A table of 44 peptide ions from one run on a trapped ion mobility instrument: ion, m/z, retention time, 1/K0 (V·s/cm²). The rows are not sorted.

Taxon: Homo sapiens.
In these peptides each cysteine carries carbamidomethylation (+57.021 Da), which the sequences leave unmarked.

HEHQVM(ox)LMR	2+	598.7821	7.5	0.937
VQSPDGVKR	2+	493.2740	6.0	0.816
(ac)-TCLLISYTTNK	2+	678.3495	65.8	0.947
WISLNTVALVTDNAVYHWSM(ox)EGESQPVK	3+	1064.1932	89.7	1.056
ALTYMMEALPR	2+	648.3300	68.5	0.927
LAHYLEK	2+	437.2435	8.7	0.815
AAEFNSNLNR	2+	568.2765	17.8	0.872
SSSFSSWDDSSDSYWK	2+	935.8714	65.7	1.084
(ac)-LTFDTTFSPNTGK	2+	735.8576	69.9	0.982
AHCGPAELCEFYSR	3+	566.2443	43.2	0.810
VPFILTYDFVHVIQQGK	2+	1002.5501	87.1	1.268
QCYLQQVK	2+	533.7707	20.1	0.875
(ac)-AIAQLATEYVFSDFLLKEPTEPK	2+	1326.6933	95.3	1.465
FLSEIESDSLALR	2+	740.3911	70.7	1.004
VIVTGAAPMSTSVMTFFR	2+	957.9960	85.8	1.145
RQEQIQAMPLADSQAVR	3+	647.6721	38.4	0.830
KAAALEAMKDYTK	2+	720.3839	21.6	1.023
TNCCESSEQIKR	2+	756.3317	6.5	0.991
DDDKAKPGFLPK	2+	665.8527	18.3	0.974
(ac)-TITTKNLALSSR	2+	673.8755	77.0	0.976
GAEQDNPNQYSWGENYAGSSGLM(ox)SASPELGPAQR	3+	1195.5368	74.4	1.102
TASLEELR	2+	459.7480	24.4	0.820
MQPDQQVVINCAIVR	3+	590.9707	56.9	0.828
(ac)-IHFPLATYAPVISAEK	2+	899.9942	82.7	1.125
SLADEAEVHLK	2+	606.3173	35.6	0.943
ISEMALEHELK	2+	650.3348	38.6	0.986
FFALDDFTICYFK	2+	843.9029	90.4	1.057
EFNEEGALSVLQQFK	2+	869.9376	84.4	1.076
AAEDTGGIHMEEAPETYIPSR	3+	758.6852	53.8	0.886
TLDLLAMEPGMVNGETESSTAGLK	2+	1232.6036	82.9	1.299
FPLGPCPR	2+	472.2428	35.0	0.826
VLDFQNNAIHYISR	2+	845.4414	61.4	1.106
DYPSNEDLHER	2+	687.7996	13.5	0.972
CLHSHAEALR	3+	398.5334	5.8	0.778
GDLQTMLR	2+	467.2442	37.5	0.810
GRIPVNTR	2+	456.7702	7.2	0.782
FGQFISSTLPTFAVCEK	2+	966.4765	82.2	1.147
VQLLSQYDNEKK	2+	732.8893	25.8	1.032
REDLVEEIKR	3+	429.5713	20.1	0.723
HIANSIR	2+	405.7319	4.6	0.757
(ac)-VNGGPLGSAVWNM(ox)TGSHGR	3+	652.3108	58.0	0.848
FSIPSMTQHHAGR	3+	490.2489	28.7	0.767
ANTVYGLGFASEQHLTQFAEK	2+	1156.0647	70.6	1.335
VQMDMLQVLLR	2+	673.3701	86.7	0.971